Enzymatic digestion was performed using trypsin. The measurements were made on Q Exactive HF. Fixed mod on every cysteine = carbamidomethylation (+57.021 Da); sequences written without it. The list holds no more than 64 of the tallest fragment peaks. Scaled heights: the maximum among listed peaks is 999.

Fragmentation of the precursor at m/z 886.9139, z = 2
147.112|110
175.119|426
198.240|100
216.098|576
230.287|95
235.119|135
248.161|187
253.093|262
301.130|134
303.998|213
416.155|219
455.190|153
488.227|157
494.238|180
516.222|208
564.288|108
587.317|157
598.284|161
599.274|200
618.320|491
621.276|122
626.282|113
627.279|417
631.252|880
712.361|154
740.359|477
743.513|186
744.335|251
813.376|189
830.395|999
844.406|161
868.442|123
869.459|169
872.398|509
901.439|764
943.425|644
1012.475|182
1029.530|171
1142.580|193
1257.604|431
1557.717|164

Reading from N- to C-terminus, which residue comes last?
K, lysine.

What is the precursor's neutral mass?
The neutral mass is 1771.813 Da, from (m/z − 1.00728) × 2.

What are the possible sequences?
SQYHDLQAPDNQQTK
Confidence: very strong
Close rivals: nothing close

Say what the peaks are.
y1	147.112
y2	248.161
y5	618.320
y7	830.395
y8	901.439
y10	1142.580
y11	1257.604
y13	1557.717
b2	216.098
b4	516.222
b5	631.252
b6	744.335
b7	872.398
b8	943.425
y7-NH3	813.376
y9-NH3	1012.475
b11-H2O^2	626.282
a4	488.227
internal HD	253.093
internal YH	301.130
internal YHD	416.155
internal PDNQ	455.190
internal HDLQ	494.238

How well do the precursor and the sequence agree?
A theoretical m/z of 886.9135 puts the error at +0.4 ppm.

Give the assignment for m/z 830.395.
You are looking at y7 at m/z 830.395, which corresponds to the last 7 residues (PDNQQTK), charge 1+.

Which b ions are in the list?
b2, b4, b5, b6, b7 and b8.